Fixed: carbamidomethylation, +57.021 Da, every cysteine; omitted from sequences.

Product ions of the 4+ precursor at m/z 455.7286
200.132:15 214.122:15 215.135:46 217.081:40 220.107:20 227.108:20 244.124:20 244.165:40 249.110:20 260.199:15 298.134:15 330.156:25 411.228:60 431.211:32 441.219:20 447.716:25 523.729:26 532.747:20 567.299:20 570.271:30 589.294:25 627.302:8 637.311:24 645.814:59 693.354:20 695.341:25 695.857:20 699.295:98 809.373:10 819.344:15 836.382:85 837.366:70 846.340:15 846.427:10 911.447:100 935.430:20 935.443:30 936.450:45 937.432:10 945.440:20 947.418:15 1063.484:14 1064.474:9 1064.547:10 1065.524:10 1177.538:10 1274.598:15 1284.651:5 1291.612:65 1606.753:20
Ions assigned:
441.219 → y3
570.271 → y4
699.295 → y5
935.430 → y7
1063.484 → y8
645.814 → y10++
695.341 → y11++
431.211 → b4
819.344 → y6-NH3
523.729 → y8-NH3++
637.311 → y10-NH3++
627.302 → b6-NH3
Ranked matches:
1. TIDTVNLQVHEEHER - very strong
Modified residues: none
Calculated mass: 1818.8860 Da
Error: -0.4 ppm
Bond coverage: 7 of 14
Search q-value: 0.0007
Precursor neutral mass: 1818.885 Da
Order not fixed by the main ion series: T1-T4, N6-L7, V9-H10, H13-R15

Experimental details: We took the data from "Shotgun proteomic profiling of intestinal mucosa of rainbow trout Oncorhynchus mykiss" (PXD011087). Biological source: Oncorhynchus mykiss. Experimental condition: material: posterior intestinal mucosa; treatment: Yersinia ruckeri biotype 2 (A7959-11) bath exposure; time: 3 days post exposure; extract: FASP tryptic digest. The protein sample was treated with trypsin for digestion. Instrument | TripleTOF 5600.